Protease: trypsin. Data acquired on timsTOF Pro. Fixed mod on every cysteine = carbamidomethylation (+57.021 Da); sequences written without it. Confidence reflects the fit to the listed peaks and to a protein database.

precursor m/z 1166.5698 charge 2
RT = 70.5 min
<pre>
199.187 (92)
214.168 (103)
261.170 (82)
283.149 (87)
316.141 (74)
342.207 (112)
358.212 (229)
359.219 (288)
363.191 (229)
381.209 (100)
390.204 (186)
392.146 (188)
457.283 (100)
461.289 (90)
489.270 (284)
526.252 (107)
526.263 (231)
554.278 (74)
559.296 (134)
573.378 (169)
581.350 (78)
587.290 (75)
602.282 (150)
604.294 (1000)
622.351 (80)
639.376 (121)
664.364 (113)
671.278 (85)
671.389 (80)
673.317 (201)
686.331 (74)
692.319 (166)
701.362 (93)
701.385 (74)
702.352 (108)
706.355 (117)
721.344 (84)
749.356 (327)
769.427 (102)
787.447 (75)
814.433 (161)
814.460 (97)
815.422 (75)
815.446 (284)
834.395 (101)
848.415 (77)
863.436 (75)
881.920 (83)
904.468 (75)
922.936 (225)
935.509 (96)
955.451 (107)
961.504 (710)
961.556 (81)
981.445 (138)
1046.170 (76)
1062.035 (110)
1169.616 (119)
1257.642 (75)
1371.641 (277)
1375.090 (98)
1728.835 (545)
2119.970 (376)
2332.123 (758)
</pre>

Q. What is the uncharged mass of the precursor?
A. With 1.00728 as the proton mass, (m/z − 1.00728) × 2 = 2331.125 Da.

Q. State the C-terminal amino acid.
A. Residue: lysine (K).

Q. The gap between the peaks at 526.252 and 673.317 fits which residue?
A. The observed gap, 147.065, agrees with the residue mass of phenylalanine (F), 147.068.

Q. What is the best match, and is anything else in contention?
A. VLFEDPLFPAQDSSLFYSEK, probability 0.99

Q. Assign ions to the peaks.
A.
363.19: y3
526.25: y4
673.32: y5
602.28: y10^2
1371.64: y12
686.33: y12^2
1728.84: y15
2119.97: y18
489.27: b4
604.29: b5
701.36: b6
814.43: b7
961.50: b8
1257.64: b11
2332.12: prec
358.21: int PLF
390.20: int LFE
392.15: int FED

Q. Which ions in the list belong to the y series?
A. y3, y4, y5, y10, y12, y15 and y18.

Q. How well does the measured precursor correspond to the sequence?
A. By calculation the m/z is 1166.5728, which means an error of -2.6 ppm.

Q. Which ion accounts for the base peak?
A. At m/z 604.294: b5, corresponding to the first 5 residues (VLFED), charge 1+.